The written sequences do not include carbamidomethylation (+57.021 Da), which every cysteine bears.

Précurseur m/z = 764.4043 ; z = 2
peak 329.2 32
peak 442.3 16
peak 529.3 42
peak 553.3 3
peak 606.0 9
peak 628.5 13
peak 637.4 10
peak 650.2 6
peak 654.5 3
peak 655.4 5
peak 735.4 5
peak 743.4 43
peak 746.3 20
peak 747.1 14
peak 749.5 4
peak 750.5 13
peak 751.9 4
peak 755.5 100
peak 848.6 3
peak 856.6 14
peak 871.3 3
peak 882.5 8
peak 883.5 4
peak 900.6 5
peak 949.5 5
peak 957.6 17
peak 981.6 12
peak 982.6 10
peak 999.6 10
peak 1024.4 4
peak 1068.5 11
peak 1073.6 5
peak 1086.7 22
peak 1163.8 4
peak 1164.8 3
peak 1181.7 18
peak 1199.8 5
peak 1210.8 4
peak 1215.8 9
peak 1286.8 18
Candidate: QLAEETIDVSLPGR
How sure: confident
Other possibilities: none
Matched intensity: 75%; Bond coverage: 9 of 13; Protein: Phenylalanine--tRNA ligase alpha subunit (pheS, A6QG39); Location: 89-102; Species: Staphylococcus aureus; Observed mass: 1526.794 Da
Fragment matches: 329.2 y_3 | 442.3 b_4 or y_4 | 529.3 y_5 | 553.3 b_5-H2O | 628.5 y_6 | 654.5 b_6-H2O | 655.4 b_6-NH3 | 743.4 y_7 | 755.5 precursor-H2O++ | 856.6 y_8 | 882.5 b_8-H2O | 900.6 b_8 | 957.6 y_9 | 981.6 b_9-H2O | 999.6 b_9 | 1068.5 b_10-H2O | 1086.7 y_10 | 1181.7 b_11-H2O | 1199.8 b_11 | 1215.8 y_11 | 1286.8 y_12

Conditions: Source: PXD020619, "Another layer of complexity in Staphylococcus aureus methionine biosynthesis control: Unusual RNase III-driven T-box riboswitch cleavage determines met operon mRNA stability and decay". The sample was prepared from Staphylococcus aureus subsp. aureus str. Newman. Enzymatic digestion was performed using trypsin. Fragment masses are of low resolution, good to about 0.5 m/z.